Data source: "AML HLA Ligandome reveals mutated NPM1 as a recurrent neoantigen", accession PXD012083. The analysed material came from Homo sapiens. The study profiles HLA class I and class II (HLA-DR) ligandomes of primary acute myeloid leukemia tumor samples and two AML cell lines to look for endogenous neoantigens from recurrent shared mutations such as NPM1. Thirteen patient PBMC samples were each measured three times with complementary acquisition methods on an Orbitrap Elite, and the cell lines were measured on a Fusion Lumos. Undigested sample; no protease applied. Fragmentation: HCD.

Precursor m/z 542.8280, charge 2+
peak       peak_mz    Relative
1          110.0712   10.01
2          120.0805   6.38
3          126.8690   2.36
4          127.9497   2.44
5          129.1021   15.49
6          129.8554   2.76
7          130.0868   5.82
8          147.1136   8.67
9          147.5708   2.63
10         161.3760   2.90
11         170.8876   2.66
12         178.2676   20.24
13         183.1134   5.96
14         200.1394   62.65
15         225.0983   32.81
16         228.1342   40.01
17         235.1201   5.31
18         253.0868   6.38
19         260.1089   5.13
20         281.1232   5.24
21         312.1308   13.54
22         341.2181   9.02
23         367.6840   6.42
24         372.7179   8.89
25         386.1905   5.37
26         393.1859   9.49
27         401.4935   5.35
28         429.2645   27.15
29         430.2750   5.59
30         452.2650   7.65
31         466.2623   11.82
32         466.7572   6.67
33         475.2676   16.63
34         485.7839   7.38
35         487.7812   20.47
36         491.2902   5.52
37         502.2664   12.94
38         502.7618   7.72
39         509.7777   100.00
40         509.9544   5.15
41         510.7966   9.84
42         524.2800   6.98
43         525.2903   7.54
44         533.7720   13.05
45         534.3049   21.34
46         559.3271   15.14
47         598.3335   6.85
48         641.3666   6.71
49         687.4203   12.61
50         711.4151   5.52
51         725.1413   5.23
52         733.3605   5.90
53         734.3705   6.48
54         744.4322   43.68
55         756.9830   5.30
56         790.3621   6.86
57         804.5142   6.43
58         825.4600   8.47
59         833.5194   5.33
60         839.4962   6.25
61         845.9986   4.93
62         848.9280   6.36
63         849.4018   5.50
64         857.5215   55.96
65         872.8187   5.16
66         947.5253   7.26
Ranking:
1. NIIGKGGANIK (0.99)
Chemical formula: C47H85N15O14 | Mass error: +1.3 ppm | Matched intensity: 38% | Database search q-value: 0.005 | Protein's organism: Homo sapiens | Neutral mass: 1083.641 Da | Order taken from the database: N1-I2, G6-A8
Labelled peaks:
- y1-H2O, 129.10
- y1-NH3, 130.09
- y1, 147.11
- a2, 200.14
- b2, 228.13
- b3, 341.22
- y8++, 372.72
- y9++, 429.26
- y6, 559.33
- y7, 687.42
- b8, 711.42
- y8, 744.43
- b9, 825.46
- y9, 857.52